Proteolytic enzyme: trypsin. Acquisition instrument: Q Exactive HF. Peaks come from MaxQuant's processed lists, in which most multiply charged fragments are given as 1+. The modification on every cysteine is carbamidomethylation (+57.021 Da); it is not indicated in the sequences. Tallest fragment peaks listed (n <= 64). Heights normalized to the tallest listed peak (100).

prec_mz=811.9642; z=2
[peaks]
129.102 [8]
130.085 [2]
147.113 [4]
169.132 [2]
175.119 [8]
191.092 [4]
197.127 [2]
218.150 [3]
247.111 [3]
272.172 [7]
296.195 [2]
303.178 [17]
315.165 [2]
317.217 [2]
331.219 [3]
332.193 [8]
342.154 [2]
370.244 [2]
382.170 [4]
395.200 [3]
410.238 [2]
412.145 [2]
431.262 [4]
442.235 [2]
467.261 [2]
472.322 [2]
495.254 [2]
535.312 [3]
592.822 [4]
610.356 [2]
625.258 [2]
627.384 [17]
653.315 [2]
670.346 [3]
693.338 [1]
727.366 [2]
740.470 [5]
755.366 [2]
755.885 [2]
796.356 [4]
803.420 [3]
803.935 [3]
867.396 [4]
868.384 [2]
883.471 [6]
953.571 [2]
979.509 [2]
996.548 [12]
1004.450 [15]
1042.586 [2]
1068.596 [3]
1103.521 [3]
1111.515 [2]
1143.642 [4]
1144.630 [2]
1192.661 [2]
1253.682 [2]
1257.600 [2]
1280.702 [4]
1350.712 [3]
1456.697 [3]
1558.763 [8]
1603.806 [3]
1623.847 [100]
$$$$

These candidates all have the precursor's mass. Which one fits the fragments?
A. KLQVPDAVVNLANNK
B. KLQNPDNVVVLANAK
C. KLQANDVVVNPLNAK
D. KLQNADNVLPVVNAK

It's D: KLQNADNVLPVVNAK. Compare the matched b and y ions: 3 for A, 6 for B, 8 for C and 15 for D.

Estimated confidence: almost certain, 99%
Interpreted peaks:
| m/z | ion |
|---|---|
| 147.113 | y1 |
| 218.150 | y2 |
| 332.193 | y3 |
| 431.262 | y4 |
| 627.384 | y6 |
| 740.470 | y7 |
| 953.571 | y9 |
| 1068.596 | y10 |
| 1253.682 | y12 |
| 370.244 | b3 |
| 670.346 | b6 |
| 883.471 | b8 |
| 442.235 | b8^2 |
| 996.548 | b9 |
| 1192.661 | b11 |
| 129.102 | y1-18 |
| 130.085 | y1-17 |
| 315.165 | y3-17 |
| 610.356 | y6-17 |
| 467.261 | b4-17 |
| 653.315 | b6-17 |
| 979.509 | b9-17 |
| 296.195 | internal-PVV |
| 410.238 | internal-PVVN |